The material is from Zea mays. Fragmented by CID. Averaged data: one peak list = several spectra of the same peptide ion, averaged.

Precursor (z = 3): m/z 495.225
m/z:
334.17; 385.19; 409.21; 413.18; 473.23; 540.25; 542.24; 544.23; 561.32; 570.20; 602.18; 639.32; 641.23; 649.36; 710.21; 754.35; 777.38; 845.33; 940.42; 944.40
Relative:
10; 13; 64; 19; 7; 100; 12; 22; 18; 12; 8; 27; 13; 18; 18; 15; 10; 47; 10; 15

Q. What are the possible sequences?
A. GFAHMWDVMYAR
Conf.: 0.99

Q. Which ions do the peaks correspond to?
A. 385.19 [a4]; 409.21 [y3]; 413.18 [b4]; 540.25 [y4]; 544.23 [b5]; 570.20 [int(HMWD)]; 639.32 [y5]; 754.35 [y6]; 845.33 [b7]; 940.42 [y7]; 944.40 [b8]

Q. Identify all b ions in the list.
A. b4, b5, b7 and b8.

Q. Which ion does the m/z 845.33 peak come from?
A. Ion b7 is the peak at m/z 845.33: the first 7 residues (GFAHMWD), charge 1+.

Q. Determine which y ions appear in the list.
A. y3, y4, y5, y6 and y7.